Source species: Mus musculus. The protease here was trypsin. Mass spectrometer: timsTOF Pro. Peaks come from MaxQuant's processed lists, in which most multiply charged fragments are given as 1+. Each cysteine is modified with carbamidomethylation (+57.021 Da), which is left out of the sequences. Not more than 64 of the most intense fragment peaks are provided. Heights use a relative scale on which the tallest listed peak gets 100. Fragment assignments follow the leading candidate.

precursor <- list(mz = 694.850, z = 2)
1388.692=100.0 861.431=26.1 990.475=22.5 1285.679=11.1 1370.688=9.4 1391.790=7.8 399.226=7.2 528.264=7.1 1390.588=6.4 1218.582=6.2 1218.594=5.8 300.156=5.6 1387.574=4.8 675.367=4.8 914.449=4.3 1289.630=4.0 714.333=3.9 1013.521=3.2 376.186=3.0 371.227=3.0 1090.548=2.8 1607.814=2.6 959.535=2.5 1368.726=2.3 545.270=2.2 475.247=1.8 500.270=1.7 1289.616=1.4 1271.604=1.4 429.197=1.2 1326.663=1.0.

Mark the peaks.
mz,ion
376.19,y3+ +DNK
475.25,y4+ +V
675.37,y5+ +K[+72.0211]
861.43,y7+ +GE
990.48,y8+ +E
545.27,y9++ +V
1218.58,y10+ +E
1289.62,y11+ +A
300.16,b3+ +VAE
399.23,b4+ +V
528.26,b5+ +E
714.33,b7+ +GE
914.45,b8+ +K[+72.0211]
1013.52,b9+ +V
1271.60,y11-H2O+
371.23,a4+
500.27,a5+
1388.69,precursor+
429.20,int. AEVE

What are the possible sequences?
VAEVEGEK[+72.0211]VDNK
Conf.: 0.90
Not ruled out: none